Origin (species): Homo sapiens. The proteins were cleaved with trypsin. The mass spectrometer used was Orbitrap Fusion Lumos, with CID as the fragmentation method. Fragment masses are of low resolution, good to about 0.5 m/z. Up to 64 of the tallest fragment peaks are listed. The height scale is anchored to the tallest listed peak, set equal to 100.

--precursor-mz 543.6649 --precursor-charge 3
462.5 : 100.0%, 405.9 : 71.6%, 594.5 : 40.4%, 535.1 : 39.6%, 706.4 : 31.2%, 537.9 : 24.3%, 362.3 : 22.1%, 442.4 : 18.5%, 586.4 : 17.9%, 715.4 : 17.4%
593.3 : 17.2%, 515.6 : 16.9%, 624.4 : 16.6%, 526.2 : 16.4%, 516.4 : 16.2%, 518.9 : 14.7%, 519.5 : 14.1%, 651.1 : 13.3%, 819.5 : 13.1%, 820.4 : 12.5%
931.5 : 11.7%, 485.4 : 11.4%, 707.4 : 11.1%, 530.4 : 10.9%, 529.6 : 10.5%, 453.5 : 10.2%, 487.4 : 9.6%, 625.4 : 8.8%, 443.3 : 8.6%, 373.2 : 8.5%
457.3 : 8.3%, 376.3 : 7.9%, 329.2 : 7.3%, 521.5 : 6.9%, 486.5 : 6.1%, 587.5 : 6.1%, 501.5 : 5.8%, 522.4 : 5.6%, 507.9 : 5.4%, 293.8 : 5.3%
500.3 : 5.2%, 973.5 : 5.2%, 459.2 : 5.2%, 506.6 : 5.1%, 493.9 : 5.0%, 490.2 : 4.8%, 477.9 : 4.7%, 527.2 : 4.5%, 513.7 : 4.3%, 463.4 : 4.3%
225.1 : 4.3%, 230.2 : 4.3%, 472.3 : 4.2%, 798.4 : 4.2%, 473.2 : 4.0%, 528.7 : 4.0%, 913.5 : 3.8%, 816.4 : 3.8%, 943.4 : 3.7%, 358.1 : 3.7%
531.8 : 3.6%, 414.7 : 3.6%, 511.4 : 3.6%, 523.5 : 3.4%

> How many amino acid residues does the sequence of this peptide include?
It contains 10 residues.

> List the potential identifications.
(+229.16)-VIC(+47.98)ILSHPIK(+229.16), 0.90

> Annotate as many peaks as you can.
y3++ = 293.8, b1 = 329.2, y4++ = 362.3, y1 = 376.3, y5++ = 405.9, b2 = 442.4, y6++ = 462.5, y2-NH3 = 472.3, y7++ = 518.9, prec-H2O+++ = 537.9, y3 = 586.4, y3 13C = 587.5, b3 = 593.3, y8++ = 594.5, y9++ = 651.1, b4 = 706.4, b4 13C = 707.4, b5 = 819.5